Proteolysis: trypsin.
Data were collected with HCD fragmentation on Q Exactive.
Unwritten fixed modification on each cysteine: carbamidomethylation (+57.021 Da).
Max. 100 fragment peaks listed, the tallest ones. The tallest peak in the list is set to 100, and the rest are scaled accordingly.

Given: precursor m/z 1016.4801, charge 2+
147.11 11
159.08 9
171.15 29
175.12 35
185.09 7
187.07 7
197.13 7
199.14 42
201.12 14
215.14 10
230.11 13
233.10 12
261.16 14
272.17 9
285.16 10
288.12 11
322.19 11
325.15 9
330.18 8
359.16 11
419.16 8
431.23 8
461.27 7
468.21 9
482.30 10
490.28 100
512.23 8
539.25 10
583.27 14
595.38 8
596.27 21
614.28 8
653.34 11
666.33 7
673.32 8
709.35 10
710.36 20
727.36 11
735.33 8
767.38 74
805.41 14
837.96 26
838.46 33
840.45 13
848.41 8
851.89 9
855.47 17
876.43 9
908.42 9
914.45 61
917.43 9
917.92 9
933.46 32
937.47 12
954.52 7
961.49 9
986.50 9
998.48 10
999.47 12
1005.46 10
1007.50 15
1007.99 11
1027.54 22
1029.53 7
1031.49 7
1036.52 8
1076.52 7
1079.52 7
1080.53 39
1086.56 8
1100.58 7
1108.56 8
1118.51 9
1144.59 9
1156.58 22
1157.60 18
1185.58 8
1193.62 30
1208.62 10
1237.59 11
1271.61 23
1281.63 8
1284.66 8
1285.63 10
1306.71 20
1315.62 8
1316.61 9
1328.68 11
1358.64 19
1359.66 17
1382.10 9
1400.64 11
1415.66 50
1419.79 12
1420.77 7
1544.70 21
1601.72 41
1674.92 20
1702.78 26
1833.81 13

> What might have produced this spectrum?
{"VVMTGEGSDELFGGYPAFR": "firm, 99%"}

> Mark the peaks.
159.08  int. TG
171.15  a2
175.12  y1
187.07  int. GE
199.14  b2
233.10  int. MT
288.12  int. TGE
322.19  y2
330.18  b3
419.16  int. MTGE
431.23  b4
490.28  y4
653.34  y5
710.36  y6
767.38  y7
851.89  y16++
914.45  y8
1027.54  y9
1118.51  b11
1156.58  y10
1271.61  y11
1358.64  y12
1415.66  y13
1544.70  y14
1601.72  y15
1702.78  y16
1833.81  y17

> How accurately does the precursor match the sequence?
We calculate m/z 1016.4777, so the error is +2.4 ppm.

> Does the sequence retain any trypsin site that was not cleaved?
No site was missed.

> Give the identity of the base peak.
You are looking at y4 at m/z 490.28, which corresponds to the last 4 residues (PAFR), charge 1+.